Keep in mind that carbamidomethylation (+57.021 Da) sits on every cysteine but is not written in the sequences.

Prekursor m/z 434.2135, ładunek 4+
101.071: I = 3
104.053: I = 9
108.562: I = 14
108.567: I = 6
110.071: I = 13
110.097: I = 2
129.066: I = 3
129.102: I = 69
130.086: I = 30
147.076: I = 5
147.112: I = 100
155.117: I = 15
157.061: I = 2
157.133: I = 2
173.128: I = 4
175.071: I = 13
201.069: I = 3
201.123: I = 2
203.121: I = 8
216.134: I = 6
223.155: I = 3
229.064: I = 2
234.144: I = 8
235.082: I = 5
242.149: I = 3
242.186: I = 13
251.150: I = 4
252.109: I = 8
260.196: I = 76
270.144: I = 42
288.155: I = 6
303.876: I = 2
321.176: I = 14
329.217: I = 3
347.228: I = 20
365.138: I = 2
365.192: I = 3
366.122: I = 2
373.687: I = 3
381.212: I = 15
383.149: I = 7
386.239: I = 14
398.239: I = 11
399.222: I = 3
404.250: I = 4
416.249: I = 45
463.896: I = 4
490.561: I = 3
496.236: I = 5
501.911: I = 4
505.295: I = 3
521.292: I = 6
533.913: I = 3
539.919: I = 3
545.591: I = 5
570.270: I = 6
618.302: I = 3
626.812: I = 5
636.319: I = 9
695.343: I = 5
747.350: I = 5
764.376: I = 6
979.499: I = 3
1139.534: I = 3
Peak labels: 147.112 -> y1, 234.144 -> y2, 321.176 -> y3, 521.292 -> y5, 636.319 -> y6, 764.376 -> y7, 979.499 -> y9, 1139.534 -> y10, 570.270 -> y10^2, 626.812 -> y11^2, 695.343 -> y12^2, 463.896 -> y12^3, 501.911 -> y13^3, 545.591 -> y14^3, 129.102 -> y1-H2O, 130.086 -> y1-NH3, 216.134 -> y2-H2O, 416.249 -> y4-H2O, 618.302 -> y6-H2O, 747.350 -> y7-NH3, 373.687 -> y7-H2O^2, 203.121 -> a2, 147.076 -> int(SS-CO), 157.061 -> int(SS-H2O), 173.128 -> int(SI-CO), 175.071 -> int(SS), 201.123 -> int(SI), 223.155 -> int(HI-CO), 251.150 -> int(HI), 252.109 -> int(NH), 270.144 -> int(SIS-H2O), 288.155 -> int(SIS), 365.192 -> int(NHI), 383.149 -> int(MNH), 496.236 -> int(MNHI), 101.071 -> Q immonium, 104.053 -> M immonium, 110.071 -> H immonium
Peptide matches:
- VMNHICSKQDSISSK [high]
Molecular formula: C70H120N22O25S2
Calculated monoisotopic mass: 1732.8236 Da
Precursor mass error: +0.7 ppm
Share of listed intensity explained: 67%
Protein: Afamin (AFM, P43652)
Protein positions: 284-298
Species: Homo sapiens
Order not fixed by the main ion series: S7-K8, S11-I12

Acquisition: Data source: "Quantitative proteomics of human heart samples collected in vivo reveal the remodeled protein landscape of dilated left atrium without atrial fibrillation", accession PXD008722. The origin of the sample is Homo sapiens. The digesting enzyme was trypsin. Mass spectrometer: Q Exactive. Fragmentation method: HCD.